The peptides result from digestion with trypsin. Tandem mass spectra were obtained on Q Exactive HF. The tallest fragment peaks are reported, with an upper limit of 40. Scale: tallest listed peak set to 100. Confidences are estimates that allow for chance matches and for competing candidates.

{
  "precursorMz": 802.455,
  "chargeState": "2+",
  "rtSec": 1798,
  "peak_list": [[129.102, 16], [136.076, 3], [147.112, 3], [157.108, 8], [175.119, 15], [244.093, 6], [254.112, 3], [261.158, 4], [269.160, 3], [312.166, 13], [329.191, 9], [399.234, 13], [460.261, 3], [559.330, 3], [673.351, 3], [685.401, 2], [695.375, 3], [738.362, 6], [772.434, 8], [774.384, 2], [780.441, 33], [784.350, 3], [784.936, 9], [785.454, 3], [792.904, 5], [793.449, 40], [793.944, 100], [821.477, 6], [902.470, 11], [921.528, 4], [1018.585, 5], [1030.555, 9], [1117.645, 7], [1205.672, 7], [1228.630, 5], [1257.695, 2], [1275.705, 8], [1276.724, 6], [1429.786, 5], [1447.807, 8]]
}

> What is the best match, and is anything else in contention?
{"RLEQGVHVVVGTPGR": 0.99}

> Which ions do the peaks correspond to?
157.108 -> y1-H2O+, 175.119 -> y1+, 312.166 -> y3-NH3+, 329.191 -> y3+, 399.234 -> b3+, 460.261 -> b8++, 559.330 -> b10++, 685.401 -> y7+, 793.449 -> prec-H2O++, 793.944 -> prec-NH3++, 902.470 -> b8-NH3+, 921.528 -> y9+, 1018.585 -> b9+, 1117.645 -> b10+, 1205.672 -> y12+, 1257.695 -> b12-H2O+, 1275.705 -> b12+, 1429.786 -> b14+, 1447.807 -> y14+

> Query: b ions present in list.
b3, b8, b9, b10, b12 and b14.

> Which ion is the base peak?
m/z: 793.944 | Ion: prec-NH3++ | Description: the whole peptide after loss of ammonia

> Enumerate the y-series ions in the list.
y1, y3, y7, y9, y12 and y14.

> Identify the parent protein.
Eukaryotic initiation factor 4A (A0A7M7TC19), residues 164 to 178 (not unique: other genes encoding it, 1).